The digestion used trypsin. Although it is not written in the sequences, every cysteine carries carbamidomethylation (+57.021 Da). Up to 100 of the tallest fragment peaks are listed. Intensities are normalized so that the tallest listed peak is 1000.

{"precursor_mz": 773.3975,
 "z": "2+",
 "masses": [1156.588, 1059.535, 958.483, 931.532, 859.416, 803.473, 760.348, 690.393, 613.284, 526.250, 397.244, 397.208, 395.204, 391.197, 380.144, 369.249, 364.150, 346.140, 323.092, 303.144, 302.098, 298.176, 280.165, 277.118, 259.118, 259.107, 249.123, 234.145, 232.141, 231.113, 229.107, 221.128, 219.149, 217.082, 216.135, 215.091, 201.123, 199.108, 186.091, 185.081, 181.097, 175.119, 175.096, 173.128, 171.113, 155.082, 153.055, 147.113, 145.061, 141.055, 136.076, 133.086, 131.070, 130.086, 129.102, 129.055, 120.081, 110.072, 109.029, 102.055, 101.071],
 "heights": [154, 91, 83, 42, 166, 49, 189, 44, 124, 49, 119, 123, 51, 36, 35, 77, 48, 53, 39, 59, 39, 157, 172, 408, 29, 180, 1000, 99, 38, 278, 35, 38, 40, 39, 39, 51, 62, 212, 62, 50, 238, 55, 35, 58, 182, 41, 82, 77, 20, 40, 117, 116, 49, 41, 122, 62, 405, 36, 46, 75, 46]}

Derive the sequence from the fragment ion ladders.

The precursor ion at m/z 773.3975 carries charge 2+, so its neutral mass is 1544.780 Da.

The y ions, taken from the C-terminus, build up from water plus a proton (19.018):
y1 147.113: +128.095 = K
y2 234.145: +87.032 = S
y3 397.208: +163.063 = Y
y4 526.250: +129.042 = E
y5 613.284: +87.034 = S
y6 760.348: +147.064 = F
y7 859.416: +99.068 = V
y8 958.483: +99.067 = V
y9 1059.535: +101.052 = T
y10 1156.588: +97.053 = P
From the end of the y ladder to the whole peptide (MH+): 389.20 = a gap, left open

The steps fix {389.20}PTVVFSEYSK, where a mass stands for residues that they leave open.

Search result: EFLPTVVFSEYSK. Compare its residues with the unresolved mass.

EFL weighs 389.195, for the gap of 389.20.
Calculated mass 1544.776 Da; observed 1544.780 Da.

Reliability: firm
Fragment matches: y1 +K = 147.11 | y2 +S = 234.15 | y3 +Y = 397.21 | y4 +E = 526.25 | y5 +S = 613.28 | y6 +F = 760.35 | y7 +V = 859.42 | y8 +V = 958.48 | y9 +T = 1059.54 | y10 +P = 1156.59 | b2 +EF = 277.12 | y1-H2O = 129.10 | y1-NH3 = 130.09 | y2-H2O = 216.14 | b2-H2O = 259.11 | a1 = 102.06 | a2 = 249.12 | int PT-CO = 171.11 | int TV-CO = 173.13 | int PT-H2O = 181.10 | int PT = 199.11 | int TV = 201.12 | int SE = 217.08 | int PTV-H2O = 280.17 | int PTV = 298.18 | int FSE-H2O = 346.14 | int FSE = 364.15 | int SEY = 380.14 | int PTVV = 397.24 | immonium F = 120.08 | immonium Y = 136.08